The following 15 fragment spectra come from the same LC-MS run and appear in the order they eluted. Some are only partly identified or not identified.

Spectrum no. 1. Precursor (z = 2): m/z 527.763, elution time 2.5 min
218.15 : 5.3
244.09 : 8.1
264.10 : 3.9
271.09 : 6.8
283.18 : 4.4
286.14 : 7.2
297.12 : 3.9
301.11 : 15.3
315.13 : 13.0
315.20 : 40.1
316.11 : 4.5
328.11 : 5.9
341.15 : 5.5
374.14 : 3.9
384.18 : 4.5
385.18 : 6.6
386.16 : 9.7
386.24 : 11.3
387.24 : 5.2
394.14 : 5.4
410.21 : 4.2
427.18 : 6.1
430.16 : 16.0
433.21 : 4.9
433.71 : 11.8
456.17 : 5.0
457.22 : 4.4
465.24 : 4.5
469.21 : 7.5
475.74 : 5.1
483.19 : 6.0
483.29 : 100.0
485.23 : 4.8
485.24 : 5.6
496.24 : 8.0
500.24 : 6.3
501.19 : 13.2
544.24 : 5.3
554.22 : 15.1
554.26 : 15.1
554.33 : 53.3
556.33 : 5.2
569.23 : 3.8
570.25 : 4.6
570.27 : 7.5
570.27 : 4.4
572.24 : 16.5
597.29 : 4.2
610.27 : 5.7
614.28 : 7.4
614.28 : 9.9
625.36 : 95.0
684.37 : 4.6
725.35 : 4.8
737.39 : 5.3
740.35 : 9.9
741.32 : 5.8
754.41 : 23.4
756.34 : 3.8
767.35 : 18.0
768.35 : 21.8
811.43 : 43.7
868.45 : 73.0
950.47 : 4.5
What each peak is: [(218.15, "y2"), (315.20, "y3"), (386.24, "y4"), (483.29, "y5"), (554.33, "y6"), (625.36, "y7"), (754.41, "y8"), (811.43, "y9"), (868.45, "y10"), (244.09, "b3"), (301.11, "b4"), (430.16, "b5"), (501.19, "b6"), (572.24, "b7"), (737.39, "y8-NH3"), (483.19, "b6-H2O"), (554.22, "b7-H2O"), (544.24, "a7"), (315.13, "int(AGGE)")]
Matches:
- DAGGEAAPAPAK 0.99
Monoisotopic mass: 1053.5091 Da; Intensity explained: 65%; Observed mass: 1053.511 Da

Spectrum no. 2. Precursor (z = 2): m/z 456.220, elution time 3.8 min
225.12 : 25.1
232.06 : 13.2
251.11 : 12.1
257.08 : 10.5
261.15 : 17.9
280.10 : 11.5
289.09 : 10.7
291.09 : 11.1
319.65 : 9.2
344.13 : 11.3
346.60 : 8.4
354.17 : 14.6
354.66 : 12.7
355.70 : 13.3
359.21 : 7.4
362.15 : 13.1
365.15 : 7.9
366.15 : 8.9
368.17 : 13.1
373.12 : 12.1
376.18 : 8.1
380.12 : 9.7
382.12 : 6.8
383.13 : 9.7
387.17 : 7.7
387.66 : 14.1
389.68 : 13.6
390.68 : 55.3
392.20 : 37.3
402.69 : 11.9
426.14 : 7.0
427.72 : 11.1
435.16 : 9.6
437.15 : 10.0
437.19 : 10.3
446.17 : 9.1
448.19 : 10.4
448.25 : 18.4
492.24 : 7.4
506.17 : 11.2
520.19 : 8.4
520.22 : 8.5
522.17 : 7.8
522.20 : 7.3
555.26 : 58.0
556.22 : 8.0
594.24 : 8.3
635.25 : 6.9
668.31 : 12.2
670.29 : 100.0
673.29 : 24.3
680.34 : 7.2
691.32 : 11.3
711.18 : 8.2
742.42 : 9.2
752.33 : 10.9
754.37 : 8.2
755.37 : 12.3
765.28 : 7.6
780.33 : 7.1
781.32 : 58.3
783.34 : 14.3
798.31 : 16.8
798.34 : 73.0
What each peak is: [(261.15, "y3"), (392.20, "y4"), (555.26, "y5"), (670.29, "y6"), (798.34, "y7"), (781.32, "y7-NH3"), (225.12, "b2-NH3")]
Matches:
- IQDYMGGK 0.95
Monoisotopic mass: 910.4219 Da; Intensity explained: 36%; Observed mass: 910.425 Da

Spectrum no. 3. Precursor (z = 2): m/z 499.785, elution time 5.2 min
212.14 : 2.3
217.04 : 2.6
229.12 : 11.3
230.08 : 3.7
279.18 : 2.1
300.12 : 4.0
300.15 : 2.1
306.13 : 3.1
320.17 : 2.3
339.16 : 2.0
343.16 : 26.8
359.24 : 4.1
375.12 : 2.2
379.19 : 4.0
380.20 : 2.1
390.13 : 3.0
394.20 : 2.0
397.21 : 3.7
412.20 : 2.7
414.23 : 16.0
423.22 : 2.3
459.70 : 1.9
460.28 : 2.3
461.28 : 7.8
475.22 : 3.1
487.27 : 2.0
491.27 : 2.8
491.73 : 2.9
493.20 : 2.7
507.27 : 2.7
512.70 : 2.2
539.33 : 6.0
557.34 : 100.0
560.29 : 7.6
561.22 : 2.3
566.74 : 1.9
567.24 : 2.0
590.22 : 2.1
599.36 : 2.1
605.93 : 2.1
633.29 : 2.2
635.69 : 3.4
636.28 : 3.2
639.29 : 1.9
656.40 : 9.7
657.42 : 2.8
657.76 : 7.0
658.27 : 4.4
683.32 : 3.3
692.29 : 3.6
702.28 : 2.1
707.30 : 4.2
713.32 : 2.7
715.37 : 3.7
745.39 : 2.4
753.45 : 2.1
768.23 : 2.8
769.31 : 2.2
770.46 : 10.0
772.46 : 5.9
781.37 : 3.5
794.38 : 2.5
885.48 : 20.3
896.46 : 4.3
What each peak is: [(359.24, "y3"), (460.28, "y4"), (557.34, "y5"), (279.18, "y5++"), (656.40, "y6"), (770.46, "y7"), (885.48, "y8"), (229.12, "b2"), (343.16, "b3"), (539.33, "y5-H2O"), (491.27, "p-NH3++"), (230.08, "int(DN)")]
Matches:
- LDNVPTAIR 0.99
Monoisotopic mass: 997.5556 Da; Intensity explained: 54%; Observed mass: 997.555 Da

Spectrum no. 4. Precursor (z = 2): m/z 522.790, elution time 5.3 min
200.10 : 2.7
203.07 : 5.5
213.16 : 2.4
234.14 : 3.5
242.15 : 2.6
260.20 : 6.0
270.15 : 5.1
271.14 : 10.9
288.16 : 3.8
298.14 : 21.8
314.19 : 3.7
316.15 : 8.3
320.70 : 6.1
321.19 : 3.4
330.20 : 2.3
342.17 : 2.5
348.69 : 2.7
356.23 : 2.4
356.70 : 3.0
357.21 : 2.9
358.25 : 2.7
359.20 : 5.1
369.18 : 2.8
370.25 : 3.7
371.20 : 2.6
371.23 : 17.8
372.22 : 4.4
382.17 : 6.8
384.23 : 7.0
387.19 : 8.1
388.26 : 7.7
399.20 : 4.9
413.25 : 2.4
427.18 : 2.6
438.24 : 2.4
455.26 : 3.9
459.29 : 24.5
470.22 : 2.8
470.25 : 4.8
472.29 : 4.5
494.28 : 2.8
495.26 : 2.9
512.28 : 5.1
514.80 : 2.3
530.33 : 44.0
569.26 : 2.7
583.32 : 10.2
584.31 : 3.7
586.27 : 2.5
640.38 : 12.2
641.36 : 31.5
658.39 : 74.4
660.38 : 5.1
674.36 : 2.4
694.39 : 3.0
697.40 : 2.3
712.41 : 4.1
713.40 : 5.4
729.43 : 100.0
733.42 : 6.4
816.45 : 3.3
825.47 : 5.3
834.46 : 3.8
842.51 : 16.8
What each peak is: [(260.20, "y2"), (388.26, "y3"), (459.29, "y4"), (530.33, "y5"), (658.39, "y6"), (729.43, "y7"), (842.51, "y8"), (203.07, "b2"), (316.15, "b3"), (387.19, "b4"), (370.25, "y3-H2O"), (371.23, "y3-NH3"), (641.36, "y6-NH3"), (321.19, "y6-NH3++"), (712.41, "y7-NH3"), (356.70, "y7-NH3++"), (825.47, "y8-NH3"), (413.25, "y8-NH3++"), (298.14, "b3-H2O"), (369.18, "b4-H2O"), (569.26, "b6-NH3"), (288.16, "a3"), (200.10, "int(AQ)"), (242.15, "int(QL)"), (271.14, "int(AQA)"), (384.23, "int(LAQA)"), (399.20, "int(QAAQ)")]
Matches:
- DSLAQAAQLK 0.99
Monoisotopic mass: 1043.5611 Da; Intensity explained: 74%; Observed mass: 1043.565 Da

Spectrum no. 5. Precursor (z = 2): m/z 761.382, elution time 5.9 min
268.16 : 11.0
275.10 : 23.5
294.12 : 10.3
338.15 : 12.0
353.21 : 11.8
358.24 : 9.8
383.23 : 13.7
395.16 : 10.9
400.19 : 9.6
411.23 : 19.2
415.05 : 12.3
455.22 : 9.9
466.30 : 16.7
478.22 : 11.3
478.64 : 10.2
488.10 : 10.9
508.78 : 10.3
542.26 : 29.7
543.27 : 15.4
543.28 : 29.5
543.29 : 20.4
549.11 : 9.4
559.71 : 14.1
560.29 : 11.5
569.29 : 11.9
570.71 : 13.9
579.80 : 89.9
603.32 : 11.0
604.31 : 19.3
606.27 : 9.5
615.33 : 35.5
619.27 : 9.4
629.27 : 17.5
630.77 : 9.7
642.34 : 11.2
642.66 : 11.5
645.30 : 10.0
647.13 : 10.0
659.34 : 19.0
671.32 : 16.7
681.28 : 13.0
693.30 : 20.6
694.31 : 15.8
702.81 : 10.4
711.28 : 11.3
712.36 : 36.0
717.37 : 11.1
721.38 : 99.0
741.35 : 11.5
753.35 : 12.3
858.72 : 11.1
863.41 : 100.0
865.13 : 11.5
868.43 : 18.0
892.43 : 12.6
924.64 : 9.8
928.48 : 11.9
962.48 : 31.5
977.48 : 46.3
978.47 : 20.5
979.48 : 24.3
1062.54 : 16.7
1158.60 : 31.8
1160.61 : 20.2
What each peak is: [(478.22, "y4"), (606.27, "y5"), (693.30, "y6"), (863.41, "y8"), (962.48, "y9"), (1158.60, "y11"), (579.80, "y11++"), (615.33, "y12++"), (659.34, "b6"), (275.10, "b2-H2O"), (542.26, "b5-H2O"), (268.16, "int(APV)"), (466.30, "int(PVVGI)")]
Matches:
- EYAPVVGISQEDSK 0.90
Monoisotopic mass: 1520.7359 Da; Intensity explained: 34%; Observed mass: 1520.749 Da

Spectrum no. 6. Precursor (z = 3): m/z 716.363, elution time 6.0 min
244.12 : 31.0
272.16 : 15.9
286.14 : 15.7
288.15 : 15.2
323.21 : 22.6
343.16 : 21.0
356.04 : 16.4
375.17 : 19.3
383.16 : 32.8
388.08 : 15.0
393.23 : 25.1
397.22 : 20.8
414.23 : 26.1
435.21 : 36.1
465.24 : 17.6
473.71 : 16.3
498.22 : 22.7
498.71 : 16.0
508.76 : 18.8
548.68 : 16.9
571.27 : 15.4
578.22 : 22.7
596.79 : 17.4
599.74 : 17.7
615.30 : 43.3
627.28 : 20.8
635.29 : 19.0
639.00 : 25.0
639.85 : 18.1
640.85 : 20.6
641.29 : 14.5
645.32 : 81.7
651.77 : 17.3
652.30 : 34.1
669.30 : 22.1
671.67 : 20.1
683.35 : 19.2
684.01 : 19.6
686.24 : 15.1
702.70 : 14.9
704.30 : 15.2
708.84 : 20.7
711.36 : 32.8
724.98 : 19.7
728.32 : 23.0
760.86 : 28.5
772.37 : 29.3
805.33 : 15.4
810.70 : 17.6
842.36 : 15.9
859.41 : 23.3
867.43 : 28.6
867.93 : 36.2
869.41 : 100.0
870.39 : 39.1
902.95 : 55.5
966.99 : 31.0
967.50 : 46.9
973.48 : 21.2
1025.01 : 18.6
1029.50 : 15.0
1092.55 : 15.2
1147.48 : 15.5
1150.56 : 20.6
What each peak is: [(393.23, "y3"), (343.16, "y5++"), (772.37, "y6"), (869.41, "y7"), (435.21, "y7++"), (867.43, "y14++"), (902.95, "y15++"), (966.99, "y16++"), (414.23, "b4"), (1150.56, "b10"), (867.93, "y14++ M+1")]
Matches:
- VDKATLEYTEKPSYEFAR 0.90
Monoisotopic mass: 2146.0582 Da; Intensity explained: 26%; Observed mass: 2146.067 Da

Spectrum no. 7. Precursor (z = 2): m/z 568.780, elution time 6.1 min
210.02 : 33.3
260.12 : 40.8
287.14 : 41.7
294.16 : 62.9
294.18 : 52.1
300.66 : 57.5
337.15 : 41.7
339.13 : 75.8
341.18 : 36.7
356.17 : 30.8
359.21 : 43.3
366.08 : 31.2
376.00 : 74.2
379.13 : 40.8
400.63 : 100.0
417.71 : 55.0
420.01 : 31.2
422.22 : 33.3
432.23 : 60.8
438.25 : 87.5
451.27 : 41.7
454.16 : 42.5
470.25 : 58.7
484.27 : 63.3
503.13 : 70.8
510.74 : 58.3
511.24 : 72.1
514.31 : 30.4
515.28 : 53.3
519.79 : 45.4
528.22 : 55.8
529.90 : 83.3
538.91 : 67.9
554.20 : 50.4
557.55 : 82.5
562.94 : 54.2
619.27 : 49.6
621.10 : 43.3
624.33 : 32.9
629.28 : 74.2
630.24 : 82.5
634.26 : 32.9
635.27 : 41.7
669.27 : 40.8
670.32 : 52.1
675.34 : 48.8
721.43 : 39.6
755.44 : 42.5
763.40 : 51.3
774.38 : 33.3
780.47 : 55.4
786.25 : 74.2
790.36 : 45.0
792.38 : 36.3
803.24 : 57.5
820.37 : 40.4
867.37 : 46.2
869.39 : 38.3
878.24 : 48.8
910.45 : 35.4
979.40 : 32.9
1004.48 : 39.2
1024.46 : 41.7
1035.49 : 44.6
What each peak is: -
Matches: not identified
Observed mass: 1135.545 Da

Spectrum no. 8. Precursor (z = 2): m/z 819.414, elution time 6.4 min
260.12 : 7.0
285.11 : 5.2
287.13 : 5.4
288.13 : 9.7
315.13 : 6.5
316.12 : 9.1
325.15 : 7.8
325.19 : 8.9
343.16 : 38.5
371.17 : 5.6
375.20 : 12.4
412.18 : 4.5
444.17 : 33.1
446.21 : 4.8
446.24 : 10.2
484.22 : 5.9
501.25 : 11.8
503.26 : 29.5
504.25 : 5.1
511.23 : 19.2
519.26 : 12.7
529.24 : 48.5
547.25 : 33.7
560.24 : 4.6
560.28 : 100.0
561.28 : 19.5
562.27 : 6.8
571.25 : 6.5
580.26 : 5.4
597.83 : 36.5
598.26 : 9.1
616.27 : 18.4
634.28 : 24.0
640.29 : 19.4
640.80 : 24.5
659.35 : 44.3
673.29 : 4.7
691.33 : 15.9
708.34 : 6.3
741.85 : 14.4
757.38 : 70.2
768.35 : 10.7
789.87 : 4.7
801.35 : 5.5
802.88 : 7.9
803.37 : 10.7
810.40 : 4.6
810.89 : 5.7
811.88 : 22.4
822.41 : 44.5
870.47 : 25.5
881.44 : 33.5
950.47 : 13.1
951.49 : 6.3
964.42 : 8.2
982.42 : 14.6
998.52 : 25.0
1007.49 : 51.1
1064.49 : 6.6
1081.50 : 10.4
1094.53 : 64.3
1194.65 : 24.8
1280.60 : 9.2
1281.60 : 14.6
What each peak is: [(375.20, "y3"), (757.38, "y7"), (870.47, "y8"), (998.52, "y9"), (1194.65, "y11"), (597.83, "y11++"), (315.13, "b4"), (444.17, "b5"), (640.29, "b7"), (768.35, "b8"), (881.44, "b9"), (287.13, "a4"), (810.40, "p-H2O++"), (810.89, "p-NH3++"), (316.12, "int(GEE)"), (325.19, "int(PVQ)")]
Matches:
- AGGEEPVQLPVGEEAR 0.90
Monoisotopic mass: 1636.8057 Da; Intensity explained: 28%; Observed mass: 1636.813 Da

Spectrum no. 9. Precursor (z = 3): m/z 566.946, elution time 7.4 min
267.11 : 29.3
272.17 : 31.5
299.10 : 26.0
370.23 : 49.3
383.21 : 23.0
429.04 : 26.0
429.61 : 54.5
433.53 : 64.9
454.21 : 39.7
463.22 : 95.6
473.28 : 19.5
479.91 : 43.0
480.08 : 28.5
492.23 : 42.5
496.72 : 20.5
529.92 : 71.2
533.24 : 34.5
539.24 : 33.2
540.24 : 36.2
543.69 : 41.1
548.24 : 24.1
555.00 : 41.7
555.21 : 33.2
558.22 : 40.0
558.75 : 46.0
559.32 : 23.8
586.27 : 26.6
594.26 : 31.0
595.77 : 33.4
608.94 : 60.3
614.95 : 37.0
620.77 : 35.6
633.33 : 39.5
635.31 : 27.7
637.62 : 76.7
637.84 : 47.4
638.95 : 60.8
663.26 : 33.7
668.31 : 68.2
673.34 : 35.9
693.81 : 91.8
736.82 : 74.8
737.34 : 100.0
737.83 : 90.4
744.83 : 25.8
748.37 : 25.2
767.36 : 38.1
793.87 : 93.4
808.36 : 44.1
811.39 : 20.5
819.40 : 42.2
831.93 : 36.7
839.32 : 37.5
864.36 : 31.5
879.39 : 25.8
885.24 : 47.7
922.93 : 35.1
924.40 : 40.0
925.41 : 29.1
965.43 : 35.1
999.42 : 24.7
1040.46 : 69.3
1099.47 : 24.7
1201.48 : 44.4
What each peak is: [(272.17, "y2"), (673.34, "y5"), (925.41, "y7"), (463.22, "y7++"), (1040.46, "y8"), (594.26, "y9++"), (736.82, "y12++"), (454.21, "y7-H2O++")]
Matches:
- LISPTFDDHWSQPR 0.90
Monoisotopic mass: 1697.8162 Da; Intensity explained: 15%; Observed mass: 1697.816 Da

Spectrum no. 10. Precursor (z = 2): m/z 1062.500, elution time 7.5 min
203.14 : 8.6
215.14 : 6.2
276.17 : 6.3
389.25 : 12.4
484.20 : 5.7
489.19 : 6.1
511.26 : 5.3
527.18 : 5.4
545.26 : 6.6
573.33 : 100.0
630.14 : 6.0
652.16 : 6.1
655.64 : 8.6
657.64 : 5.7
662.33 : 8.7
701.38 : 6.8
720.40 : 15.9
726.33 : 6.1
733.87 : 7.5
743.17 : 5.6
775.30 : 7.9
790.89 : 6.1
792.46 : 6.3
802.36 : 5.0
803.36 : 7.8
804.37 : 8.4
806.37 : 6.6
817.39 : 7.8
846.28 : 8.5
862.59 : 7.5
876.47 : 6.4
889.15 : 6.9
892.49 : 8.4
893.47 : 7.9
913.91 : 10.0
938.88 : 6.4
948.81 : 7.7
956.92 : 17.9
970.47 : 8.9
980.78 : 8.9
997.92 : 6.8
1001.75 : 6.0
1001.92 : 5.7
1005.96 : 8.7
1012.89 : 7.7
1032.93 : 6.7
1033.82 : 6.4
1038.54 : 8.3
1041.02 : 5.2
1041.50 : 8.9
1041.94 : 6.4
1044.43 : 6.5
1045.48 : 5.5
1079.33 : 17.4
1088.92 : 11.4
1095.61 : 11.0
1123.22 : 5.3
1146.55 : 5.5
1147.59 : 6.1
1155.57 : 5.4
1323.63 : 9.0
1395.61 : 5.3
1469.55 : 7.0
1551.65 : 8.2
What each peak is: [(276.17, "y2"), (389.25, "y3"), (573.33, "y5"), (720.40, "y6"), (892.49, "y8"), (1005.96, "y19++"), (802.36, "b8"), (970.47, "b10"), (1551.65, "b15")]
Matches:
- IVSTDNGDPADM[Oxidation]TAFPSLTR 0.90
Monoisotopic mass: 2122.9841 Da; Intensity explained: 30%; Observed mass: 2122.985 Da

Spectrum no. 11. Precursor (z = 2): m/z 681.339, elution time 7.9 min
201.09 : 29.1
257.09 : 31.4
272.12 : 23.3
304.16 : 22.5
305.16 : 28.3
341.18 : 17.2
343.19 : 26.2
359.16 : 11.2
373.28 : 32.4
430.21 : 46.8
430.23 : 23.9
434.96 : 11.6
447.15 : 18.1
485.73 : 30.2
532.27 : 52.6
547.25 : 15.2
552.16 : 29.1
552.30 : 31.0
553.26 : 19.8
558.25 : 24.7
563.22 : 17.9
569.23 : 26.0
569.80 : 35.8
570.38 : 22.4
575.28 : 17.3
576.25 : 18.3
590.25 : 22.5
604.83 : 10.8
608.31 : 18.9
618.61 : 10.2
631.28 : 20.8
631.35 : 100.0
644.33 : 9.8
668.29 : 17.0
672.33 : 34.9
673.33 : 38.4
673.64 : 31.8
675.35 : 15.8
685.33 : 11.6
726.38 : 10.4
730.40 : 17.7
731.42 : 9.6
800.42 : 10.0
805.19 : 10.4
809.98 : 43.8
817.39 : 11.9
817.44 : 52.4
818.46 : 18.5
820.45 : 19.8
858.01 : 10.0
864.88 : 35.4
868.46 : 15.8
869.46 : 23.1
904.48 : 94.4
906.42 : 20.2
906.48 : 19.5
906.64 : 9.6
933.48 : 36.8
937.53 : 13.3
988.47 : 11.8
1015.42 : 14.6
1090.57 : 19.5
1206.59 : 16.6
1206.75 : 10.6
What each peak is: [(304.16, "y2"), (532.27, "y4"), (631.35, "y5"), (730.40, "y6"), (817.44, "y7"), (904.48, "y8"), (1090.57, "y9"), (272.12, "b3"), (800.42, "y7-NH3"), (672.33, "p-H2O++")]
Matches:
- GVDWSSVVVEER 0.99
Monoisotopic mass: 1360.6623 Da; Intensity explained: 27%; Observed mass: 1360.663 Da

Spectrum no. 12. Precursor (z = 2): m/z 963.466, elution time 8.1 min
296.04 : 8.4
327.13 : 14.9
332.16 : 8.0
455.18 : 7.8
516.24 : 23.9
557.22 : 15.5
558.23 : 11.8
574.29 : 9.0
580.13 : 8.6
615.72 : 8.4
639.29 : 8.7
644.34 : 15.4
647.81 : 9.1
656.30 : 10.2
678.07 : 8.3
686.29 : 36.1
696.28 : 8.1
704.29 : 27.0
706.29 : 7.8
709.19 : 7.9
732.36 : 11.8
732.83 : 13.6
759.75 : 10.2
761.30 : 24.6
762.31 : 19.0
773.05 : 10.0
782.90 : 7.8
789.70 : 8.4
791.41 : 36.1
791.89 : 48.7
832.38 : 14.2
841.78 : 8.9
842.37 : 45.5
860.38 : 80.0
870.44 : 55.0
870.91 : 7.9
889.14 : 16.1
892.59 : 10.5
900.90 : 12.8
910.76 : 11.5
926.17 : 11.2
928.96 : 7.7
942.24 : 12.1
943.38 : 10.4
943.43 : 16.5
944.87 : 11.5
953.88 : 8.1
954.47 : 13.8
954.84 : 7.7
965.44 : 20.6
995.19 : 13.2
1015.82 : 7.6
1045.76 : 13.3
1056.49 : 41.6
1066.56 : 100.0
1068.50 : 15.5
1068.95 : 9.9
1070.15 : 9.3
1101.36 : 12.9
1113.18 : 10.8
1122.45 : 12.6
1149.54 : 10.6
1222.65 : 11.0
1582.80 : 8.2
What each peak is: [(644.34, "y6"), (870.44, "y8"), (1066.56, "y10"), (1222.65, "y12"), (791.41, "y15++"), (557.22, "b6"), (704.29, "b7"), (761.30, "b8"), (860.38, "b9"), (1056.49, "b11"), (782.90, "y15-NH3++"), (327.13, "b4-H2O"), (686.29, "b7-H2O"), (842.37, "b9-H2O"), (832.38, "a9"), (954.47, "p-H2O++"), (516.24, "int(PDFGV)")]
Matches:
- ADGTPDFGVPVPEGDTPVR 0.90
Monoisotopic mass: 1924.9167 Da; Intensity explained: 51%; Observed mass: 1924.917 Da

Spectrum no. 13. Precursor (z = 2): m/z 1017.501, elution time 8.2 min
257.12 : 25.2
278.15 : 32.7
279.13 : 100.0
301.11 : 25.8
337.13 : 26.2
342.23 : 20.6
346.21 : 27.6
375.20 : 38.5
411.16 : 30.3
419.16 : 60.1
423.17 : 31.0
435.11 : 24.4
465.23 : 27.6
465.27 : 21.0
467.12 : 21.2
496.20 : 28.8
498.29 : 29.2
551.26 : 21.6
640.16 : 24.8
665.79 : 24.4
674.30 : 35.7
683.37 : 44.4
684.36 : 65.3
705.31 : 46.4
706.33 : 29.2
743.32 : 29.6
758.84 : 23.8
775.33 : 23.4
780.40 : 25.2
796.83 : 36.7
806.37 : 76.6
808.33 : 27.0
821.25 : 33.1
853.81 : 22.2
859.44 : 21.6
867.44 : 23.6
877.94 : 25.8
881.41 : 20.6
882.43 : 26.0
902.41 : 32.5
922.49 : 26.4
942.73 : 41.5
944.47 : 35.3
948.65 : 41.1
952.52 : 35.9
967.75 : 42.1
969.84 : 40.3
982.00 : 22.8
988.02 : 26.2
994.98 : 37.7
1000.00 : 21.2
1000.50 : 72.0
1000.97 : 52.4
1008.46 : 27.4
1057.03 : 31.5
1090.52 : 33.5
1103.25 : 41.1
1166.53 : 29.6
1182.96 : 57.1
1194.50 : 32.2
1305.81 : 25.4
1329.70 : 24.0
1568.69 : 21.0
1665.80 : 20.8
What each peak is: [(278.15, "y2"), (705.31, "y6"), (806.37, "y7"), (1090.52, "y10"), (257.12, "b3"), (683.37, "b7"), (944.47, "b9"), (1329.70, "b13"), (780.40, "b8-NH3")]
Matches:
- NAAIIEANFGQVTPENSMK 0.90
Monoisotopic mass: 2032.9888 Da; Intensity explained: 16%; Observed mass: 2032.987 Da

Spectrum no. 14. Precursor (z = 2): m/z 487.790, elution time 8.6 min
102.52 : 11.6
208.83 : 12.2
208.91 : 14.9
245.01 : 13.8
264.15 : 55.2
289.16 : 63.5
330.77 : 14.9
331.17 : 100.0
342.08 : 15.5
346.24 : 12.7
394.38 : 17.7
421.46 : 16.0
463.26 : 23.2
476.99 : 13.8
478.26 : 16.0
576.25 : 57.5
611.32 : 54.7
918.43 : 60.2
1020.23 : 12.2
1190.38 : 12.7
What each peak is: -
Matches: none found
Observed mass: 973.565 Da

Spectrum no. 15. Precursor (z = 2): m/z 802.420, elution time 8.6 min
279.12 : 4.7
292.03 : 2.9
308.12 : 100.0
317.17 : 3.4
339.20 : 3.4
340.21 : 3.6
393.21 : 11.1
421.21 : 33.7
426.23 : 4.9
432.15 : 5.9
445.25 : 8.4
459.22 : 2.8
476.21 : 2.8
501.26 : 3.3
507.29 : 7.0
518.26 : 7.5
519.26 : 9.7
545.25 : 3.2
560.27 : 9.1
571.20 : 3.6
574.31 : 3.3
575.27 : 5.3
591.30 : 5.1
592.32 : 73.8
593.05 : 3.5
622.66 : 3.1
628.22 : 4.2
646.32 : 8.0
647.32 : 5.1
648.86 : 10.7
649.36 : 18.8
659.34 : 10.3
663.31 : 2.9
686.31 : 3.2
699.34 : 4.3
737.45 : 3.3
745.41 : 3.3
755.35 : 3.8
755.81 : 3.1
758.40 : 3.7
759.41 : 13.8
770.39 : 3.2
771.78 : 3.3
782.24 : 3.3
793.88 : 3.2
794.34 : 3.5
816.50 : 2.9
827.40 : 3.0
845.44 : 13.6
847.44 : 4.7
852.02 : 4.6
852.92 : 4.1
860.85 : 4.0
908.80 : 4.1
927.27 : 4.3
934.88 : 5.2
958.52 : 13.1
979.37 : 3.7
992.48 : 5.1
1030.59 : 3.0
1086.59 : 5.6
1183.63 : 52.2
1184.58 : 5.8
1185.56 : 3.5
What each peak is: [(445.25, "y5"), (560.27, "y6"), (659.34, "y7"), (758.40, "y8"), (845.44, "y9"), (958.52, "y10"), (1086.59, "y12"), (1183.63, "y13"), (592.32, "y13++"), (648.86, "y14++"), (308.12, "b3"), (421.21, "b4"), (518.26, "b5"), (575.27, "b6"), (646.32, "b7"), (759.41, "b8"), (393.21, "a4"), (339.20, "int(LPGA)")]
Matches:
- SGYLPGALSVVDGSGPK 0.99
Monoisotopic mass: 1602.8253 Da; Intensity explained: 66%; Observed mass: 1602.825 Da

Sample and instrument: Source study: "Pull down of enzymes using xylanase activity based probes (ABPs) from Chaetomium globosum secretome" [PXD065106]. The specimen is from Chaetomium globosum. Experimental condition: material: secretome; medium: Mandels medium with 10 g/L arabinoxylan; extract: streptavidin bead pull-down, tryptic digest. Protease for the digest: trypsin. For these measurements the instrument was timsTOF HT.